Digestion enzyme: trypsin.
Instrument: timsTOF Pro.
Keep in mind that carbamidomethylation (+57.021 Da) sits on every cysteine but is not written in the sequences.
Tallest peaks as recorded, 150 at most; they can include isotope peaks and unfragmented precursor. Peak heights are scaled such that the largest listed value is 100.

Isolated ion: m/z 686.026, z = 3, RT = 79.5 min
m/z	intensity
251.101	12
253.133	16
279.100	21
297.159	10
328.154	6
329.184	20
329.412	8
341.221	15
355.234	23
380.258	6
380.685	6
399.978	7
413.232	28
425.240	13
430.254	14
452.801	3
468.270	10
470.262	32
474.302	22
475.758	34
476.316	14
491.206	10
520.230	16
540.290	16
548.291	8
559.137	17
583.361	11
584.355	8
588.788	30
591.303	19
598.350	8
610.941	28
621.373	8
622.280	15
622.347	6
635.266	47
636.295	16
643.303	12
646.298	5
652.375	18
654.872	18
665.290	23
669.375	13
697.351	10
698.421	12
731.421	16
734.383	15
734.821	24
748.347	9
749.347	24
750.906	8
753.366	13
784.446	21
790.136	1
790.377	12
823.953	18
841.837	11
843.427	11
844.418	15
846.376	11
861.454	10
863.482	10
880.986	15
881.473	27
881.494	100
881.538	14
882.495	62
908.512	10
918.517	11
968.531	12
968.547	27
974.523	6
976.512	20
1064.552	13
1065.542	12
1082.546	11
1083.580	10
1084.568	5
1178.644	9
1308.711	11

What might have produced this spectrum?
DYIDAGLLLNSPYFSVLR 0.99

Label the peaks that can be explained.
y7+ 881.494
y7+ isotope 882.495
b6+ 635.266
y8-H2O++ 475.758
internal-AGLL 355.234
y4+ 474.302
b2+ 279.100
y6+ 784.446
y11++ 654.872
y15-H2O++ 823.953
y13-NH3++ 731.421
internal-LLN 341.221
y16-NH3++ 880.986
y9-H2O+ 1064.552
y9-NH3+ 1065.542
a2+ 251.101
y8+ 968.531
b8-H2O+ 843.427
y9+ 1082.546
y11+ 1308.711
y7-H2O+ 863.482
b8+ 861.454
y10-NH3+ 1178.644
b7+ 748.347
y5+ 621.373
b9+ 974.523